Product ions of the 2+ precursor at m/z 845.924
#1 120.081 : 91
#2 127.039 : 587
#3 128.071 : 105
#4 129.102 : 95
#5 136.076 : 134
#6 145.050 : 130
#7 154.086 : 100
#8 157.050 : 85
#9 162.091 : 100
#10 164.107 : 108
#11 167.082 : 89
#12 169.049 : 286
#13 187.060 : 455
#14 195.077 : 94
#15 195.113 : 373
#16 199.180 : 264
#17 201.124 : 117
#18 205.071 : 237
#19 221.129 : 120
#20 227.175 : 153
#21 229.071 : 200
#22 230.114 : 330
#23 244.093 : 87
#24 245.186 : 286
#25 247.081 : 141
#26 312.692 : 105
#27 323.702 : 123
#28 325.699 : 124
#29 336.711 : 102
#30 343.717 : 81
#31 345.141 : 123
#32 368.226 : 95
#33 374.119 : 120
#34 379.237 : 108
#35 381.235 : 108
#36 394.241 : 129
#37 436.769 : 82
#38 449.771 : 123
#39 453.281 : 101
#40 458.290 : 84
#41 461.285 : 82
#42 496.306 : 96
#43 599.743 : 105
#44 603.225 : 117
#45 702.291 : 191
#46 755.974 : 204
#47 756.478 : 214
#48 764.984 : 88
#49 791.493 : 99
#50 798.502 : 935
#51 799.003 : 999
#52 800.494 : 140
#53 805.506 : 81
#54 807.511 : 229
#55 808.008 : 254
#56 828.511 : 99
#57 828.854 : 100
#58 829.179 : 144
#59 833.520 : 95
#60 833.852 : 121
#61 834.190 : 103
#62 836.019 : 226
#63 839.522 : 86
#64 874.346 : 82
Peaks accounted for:
227.175 y2-H2O
230.114 b2
245.186 y2
345.141 b3
603.225 b5
702.291 b6
874.346 b8
Possible peptides:
* TQDEEVGDGTTTVIIL	80%
* something unlisted	20%
Observed mass: 1689.833 Da

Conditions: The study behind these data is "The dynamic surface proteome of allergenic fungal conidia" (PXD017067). Digestion was done with trypsin. Which instrument? Q Exactive.